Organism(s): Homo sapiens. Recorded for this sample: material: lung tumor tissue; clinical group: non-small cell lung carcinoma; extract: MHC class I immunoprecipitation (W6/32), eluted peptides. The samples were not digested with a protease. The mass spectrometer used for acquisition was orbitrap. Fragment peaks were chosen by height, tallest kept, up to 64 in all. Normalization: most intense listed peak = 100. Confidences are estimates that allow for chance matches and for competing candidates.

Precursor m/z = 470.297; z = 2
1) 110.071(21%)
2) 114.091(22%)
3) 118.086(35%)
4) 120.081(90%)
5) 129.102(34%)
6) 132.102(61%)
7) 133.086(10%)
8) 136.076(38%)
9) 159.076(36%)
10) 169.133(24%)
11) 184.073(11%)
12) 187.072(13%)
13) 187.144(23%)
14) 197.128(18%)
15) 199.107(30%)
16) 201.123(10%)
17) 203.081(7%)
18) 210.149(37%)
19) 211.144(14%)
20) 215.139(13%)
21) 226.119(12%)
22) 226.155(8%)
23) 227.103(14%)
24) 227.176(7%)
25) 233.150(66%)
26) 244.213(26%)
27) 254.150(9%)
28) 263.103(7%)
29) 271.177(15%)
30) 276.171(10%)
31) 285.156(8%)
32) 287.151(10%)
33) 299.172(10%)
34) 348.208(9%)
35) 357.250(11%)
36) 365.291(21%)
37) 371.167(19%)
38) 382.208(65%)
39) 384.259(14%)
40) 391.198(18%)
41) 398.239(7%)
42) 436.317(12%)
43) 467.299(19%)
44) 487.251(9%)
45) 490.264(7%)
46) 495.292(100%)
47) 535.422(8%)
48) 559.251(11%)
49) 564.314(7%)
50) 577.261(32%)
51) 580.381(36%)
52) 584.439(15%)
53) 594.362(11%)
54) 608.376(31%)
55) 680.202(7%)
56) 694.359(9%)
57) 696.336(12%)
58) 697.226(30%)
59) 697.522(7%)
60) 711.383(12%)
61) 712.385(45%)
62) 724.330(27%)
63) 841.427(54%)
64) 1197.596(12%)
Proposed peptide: IPVGQIVTI (85%)
Modifications: none | Elemental formula: C44H78N10O12 | Explained intensity: 33% | Cleavages seen: 5 of 8 | From protein: E3 ubiquitin-protein ligase listerin (LTN1, O94822) | Location: 1456-1464 | Protein's organism: Homo sapiens | Order not fixed by the main ion series: I1-P2, V3-Q5
Marked peaks:
495.29 b5
233.15 y2
382.21 internal-PVGQ
132.10 y1
580.38 a6
608.38 b6
114.09 y1-H2O
467.30 a5
211.14 b2
215.14 y2-H2O
594.36 internal-PVGQIV
299.17 internal-GQI
254.15 internal-PVG
285.16 internal-VGQ
398.24 internal-VGQI